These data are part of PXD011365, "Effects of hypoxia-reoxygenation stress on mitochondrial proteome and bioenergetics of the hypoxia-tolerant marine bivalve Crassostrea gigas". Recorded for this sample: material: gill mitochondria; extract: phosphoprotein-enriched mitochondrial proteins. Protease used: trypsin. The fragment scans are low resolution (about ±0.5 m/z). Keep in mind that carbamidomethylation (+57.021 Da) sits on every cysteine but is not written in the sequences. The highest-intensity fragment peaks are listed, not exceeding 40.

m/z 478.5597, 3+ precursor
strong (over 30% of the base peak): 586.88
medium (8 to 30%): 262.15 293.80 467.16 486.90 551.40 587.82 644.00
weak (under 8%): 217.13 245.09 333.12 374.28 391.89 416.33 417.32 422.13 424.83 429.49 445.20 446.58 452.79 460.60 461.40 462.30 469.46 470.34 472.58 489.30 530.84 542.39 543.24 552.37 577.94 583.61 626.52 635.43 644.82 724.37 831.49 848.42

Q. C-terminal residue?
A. Arginine (R)

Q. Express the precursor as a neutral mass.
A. The m/z less the proton mass (1.00728), all multiplied by 3, is 1432.657 Da.

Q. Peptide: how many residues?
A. 12 residues long.

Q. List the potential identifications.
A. FNAEEKEPDQAR (high, 99%)

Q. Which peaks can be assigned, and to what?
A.
262.15 b2
293.80 y5 2+
333.12 b3
374.28 y3
424.83 b7 2+
445.20 b4-NH3
462.30 b4
486.90 y8 2+
489.30 y4
530.84 b9 2+
551.40 y9 2+
586.88 y10 2+
644.00 y11 2+
848.42 b7

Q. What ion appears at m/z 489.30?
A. The peak at m/z 489.30 is the ion y4, which here means the last 4 residues (DQAR), charge 1+.

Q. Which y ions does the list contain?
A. y3, y4, y5, y8, y9, y10 and y11.